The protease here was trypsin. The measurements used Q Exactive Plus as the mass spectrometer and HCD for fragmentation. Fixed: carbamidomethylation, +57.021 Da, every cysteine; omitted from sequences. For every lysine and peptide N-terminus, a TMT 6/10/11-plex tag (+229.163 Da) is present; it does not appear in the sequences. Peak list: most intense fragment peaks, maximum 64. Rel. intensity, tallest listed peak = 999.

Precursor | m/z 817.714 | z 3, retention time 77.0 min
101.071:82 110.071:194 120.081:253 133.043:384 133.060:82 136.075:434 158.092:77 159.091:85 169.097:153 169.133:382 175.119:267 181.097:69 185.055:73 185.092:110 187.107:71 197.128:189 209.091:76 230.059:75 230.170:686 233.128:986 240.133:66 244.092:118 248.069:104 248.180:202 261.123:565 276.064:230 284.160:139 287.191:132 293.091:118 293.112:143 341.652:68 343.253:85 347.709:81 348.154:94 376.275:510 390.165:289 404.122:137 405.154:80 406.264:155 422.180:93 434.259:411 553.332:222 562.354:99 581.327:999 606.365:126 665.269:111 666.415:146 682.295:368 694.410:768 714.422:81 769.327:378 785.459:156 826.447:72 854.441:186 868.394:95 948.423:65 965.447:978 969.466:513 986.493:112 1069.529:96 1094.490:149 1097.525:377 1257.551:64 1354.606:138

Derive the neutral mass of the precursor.
Multiplying (m/z − 1.00728) by 3 gives a neutral mass of 2450.120 Da.

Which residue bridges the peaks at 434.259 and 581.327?
The residue mass of phenylalanine (F) is 147.068, which matches the gap of 147.068.

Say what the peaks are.
581.33 is b3, 233.13 is internal PY-28, 965.45 is y8, 694.41 is b4, 230.17 is intact tag, 261.12 is internal PY, 969.47 is b6, 136.08 is immonium Y, 434.26 is b2, 133.04 is immonium C(cam), 169.13 is internal PV-28, 769.33 is y6, 1097.53 is b7, 682.30 is y5, 390.17 is internal PYE, 175.12 is y1, 120.08 is immonium F, 276.06 is internal CD, 553.33 is a3, 197.13 is internal PV, 854.44 is b5, 406.26 is a2, 169.10 is internal VS-18, 1094.49 is y9, 666.42 is a4, 293.11 is internal YE, 284.16 is internal PVS, 1354.61 is y11, 404.12 is internal CDQ, 287.19 is b1, 244.09 is internal DQ, 665.27 is y5-17, 185.09 is internal SP, 248.07 is internal SC, 1069.53 is a7, 868.39 is y7, 348.15 is internal SPY, 422.18 is y3, 101.07 is immonium Q, 405.15 is y3-17, 158.09 is y1-17, 230.06 is internal SC-18, 826.45 is a5, 187.11 is internal VS, 341.65 is y5^2, 948.42 is y8-17, 1257.55 is y10

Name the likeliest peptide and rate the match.
- GFFICDQPYEPVSPYSCR: firm, 99%